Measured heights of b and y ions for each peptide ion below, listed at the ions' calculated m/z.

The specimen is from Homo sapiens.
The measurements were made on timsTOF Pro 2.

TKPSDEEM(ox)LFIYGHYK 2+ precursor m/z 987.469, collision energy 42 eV
	230.150   41 [b2+]
	310.176   80 [y2+]
	414.235   46 [b4+]
	447.235   94 [y3+]
	504.257   98 [y4+]
	529.262   100 [b5+]
	658.304   52 [b6+]
	667.320   44 [y5+]
	780.404   41 [y6+]
	927.472   57 [y7+]
	1047.466   41 [b9+]

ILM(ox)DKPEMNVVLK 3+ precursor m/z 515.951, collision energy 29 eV
	260.197   63 [y2+]
	359.265   11 [y3+]
	465.260   57 [y8++]
	489.238   24 [b4+]
	529.307   71 [y9++]
	544.759   45 [b9++]
	572.377   51 [y5+]
	617.333   49 [b5+]
	660.339   100 [y11++]
	703.417   54 [y6+]
	716.881   82 [y12++]
	832.460   23 [y7+]
	843.428   13 [b7+]
	929.512   52 [y8+]
	1057.607   22 [y9+]
	1172.634   53 [y10+]

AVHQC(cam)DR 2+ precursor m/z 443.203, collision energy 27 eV
	290.146   41 [y2+]
	308.172   41 [b3+]
	436.230   23 [b4+]
	450.177   59 [y3+]
	578.235   100 [y4+]
	596.261   43 [b5+]
	715.294   66 [y5+]

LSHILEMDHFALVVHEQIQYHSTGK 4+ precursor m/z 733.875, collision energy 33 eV
	204.134   14 [y2+]
	265.140   8 [y5++]
	305.182   17 [y3+]
	338.182   100 [b3+]
	392.214   32 [y4+]
	412.720   20 [b7++]
	451.266   47 [b4+]
	467.243   24 [y8++]
	470.234   8 [b8++]
	529.273   9 [y5+]
	531.272   21 [y9++]
	538.763   64 [b9++]
	564.350   25 [b5+]
	595.794   59 [y10++]
	612.298   40 [b10++]
	647.816   48 [b11++]
	664.323   39 [y11++]
	692.336   39 [y6+]
	693.393   17 [b6+]
	704.358   21 [b12++]
	713.857   15 [y12++]
	753.892   15 [b13++]
	763.392   42 [y13++]
	803.427   20 [b14++]
	819.934   34 [y14++]
	820.395   31 [y7+]
	824.433   8 [b7+]
	855.452   16 [y15++]
	871.956   13 [b15++]
	928.986   23 [y16++]
	933.479   21 [y8+]
	936.477   12 [b16++]
	939.460   23 [b8+]
	997.516   18 [y17++]
	1000.507   7 [b17++]
	1055.029   14 [y18++]
	1057.049   3 [b18++]
	1061.537   18 [y9+]
	1076.519   10 [b9+]
	1190.580   15 [y10+]
	1202.609   15 [b20++]
	1241.613   15 [y21++]
	1327.639   12 [y11+]

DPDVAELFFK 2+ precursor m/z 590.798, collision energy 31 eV
	213.087   42 [b2+]
	294.181   30 [y2+]
	328.114   100 [b3+]
	427.182   55 [b4+]
	441.250   67 [y3+]
	498.219   55 [b5+]
	554.334   82 [y4+]
	627.262   30 [b6+]
	683.376   55 [y5+]
	740.346   49 [b7+]
	754.413   76 [y6+]
	853.482   13 [y7+]
	968.509   29 [y8+]

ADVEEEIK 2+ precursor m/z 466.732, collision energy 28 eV
	260.197   63 [y2+]
	389.239   21 [y3+]
	415.182   26 [b4+]
	518.282   100 [y4+]
	647.325   72 [y5+]
	746.393   31 [y6+]
	861.420   55 [y7+]

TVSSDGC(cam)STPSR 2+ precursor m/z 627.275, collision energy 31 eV
	288.155   73 [b3+]
	359.204   83 [y3+]
	460.251   100 [y4+]
	547.283   38 [y5+]
	707.314   18 [y6+]
	764.336   17 [y7+]
	879.362   43 [y8+]
	1053.427   43 [y10+]

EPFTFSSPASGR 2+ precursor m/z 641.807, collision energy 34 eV
	227.103   13 [b2+]
	390.210   13 [y4+]
	475.219   21 [b4+]
	487.262   44 [y5+]
	574.294   87 [y6+]
	622.287   18 [b5+]
	661.326   100 [y7+]
	709.319   17 [b6+]
	808.395   33 [y8+]
	909.442   35 [y9+]
	964.441   4 [b9+]
	1056.511   18 [y10+]
	1153.564   8 [y11+]

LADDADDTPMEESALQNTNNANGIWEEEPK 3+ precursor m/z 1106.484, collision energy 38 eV
	244.166   78 [y2+]
	300.155   16 [b3+]
	316.150   100 [y5++]
	373.208   54 [y3+]
	415.182   68 [b4+]
	486.219   77 [b5+]
	601.246   22 [b6+]
	631.293   80 [y5+]
	643.804   59 [y11++]
	716.273   61 [b7+]
	751.350   71 [y13++]
	808.371   58 [y14++]
	817.321   64 [b8+]
	817.373   30 [y6+]
	872.400   36 [y15++]
	928.942   72 [y16++]
	930.457   38 [y7+]
	987.478   67 [y8+]
	1007.977   33 [y18++]
	1045.414   30 [b10+]
	1101.521   48 [y9+]
	1416.617   16 [y25++]